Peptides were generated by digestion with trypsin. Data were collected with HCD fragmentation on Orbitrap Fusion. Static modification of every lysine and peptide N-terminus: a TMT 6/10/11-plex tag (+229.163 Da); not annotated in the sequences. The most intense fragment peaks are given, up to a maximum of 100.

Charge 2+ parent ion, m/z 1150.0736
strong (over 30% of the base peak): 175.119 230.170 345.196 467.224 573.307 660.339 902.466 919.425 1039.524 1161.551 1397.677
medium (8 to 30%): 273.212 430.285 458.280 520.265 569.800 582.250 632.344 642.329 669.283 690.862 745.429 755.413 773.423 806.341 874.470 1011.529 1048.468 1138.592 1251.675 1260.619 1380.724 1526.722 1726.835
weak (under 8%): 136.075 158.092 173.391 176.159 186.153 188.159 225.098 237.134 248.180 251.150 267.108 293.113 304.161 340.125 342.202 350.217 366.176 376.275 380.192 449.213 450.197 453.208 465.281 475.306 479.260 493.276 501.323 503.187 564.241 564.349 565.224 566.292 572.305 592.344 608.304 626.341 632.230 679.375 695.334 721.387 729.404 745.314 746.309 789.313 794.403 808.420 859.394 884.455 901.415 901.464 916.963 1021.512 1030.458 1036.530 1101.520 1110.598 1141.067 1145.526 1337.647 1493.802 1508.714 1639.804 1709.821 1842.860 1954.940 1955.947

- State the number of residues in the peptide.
  17 amino acid residues.

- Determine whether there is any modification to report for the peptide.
  None to report.

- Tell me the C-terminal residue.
  That is arginine (R).

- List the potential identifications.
  DLDSLEHVLEIHSDYER - confident, 99%

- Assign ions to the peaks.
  [(175.12, "y1"), (304.16, "y2"), (467.22, "y3"), (582.25, "y4"), (669.28, "y5"), (806.34, "y6"), (919.43, "y7"), (1048.47, "y8"), (1161.55, "y9"), (1260.62, "y10"), (1397.68, "y11"), (1526.72, "y12"), (1639.80, "y13"), (1726.84, "y14"), (1954.94, "y16"), (345.20, "b1"), (458.28, "b2"), (573.31, "b3"), (660.34, "b4"), (773.42, "b5"), (902.47, "b6"), (1039.52, "b7"), (1138.59, "b8"), (569.80, "b8++"), (1251.68, "b9"), (626.34, "b9++"), (1380.72, "b10"), (690.86, "b10++"), (1493.80, "b11"), (916.96, "b14++"), (158.09, "y1-NH3"), (449.21, "y3-H2O"), (450.20, "y3-NH3"), (564.24, "y4-H2O"), (565.22, "y4-NH3"), (789.31, "y6-NH3"), (901.42, "y7-H2O"), (1030.46, "y8-H2O"), (1508.71, "y12-H2O"), (1709.82, "y14-NH3"), (642.33, "b4-H2O"), (755.41, "b5-H2O"), (884.46, "b6-H2O"), (1021.51, "b7-H2O"), (430.29, "a2"), (632.34, "a4"), (745.43, "a5"), (874.47, "a6"), (1011.53, "a7"), (1110.60, "a8"), (1141.07, "parent-H2O++"), (225.10, "int. HS"), (237.13, "int. HV"), (251.15, "int. IH"), (267.11, "int. EH"), (293.11, "int. YE"), (340.13, "int. HSD"), (342.20, "int. VLE"), (350.22, "int. HVL"), (366.18, "int. EHV"), (380.19, "int. LEH"), (453.21, "int. IHSD"), (479.26, "int. LEHV"), (493.28, "int. LEIH"), (503.19, "int. HSDY"), (136.08, "imm Y"), (230.17, "cleaved tag"), (1955.95, "y16 M+1")]

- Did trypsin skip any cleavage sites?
  No, none.

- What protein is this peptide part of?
  Short stop, isoform H (shot, A1Z9J3), residues 1076 to 1092.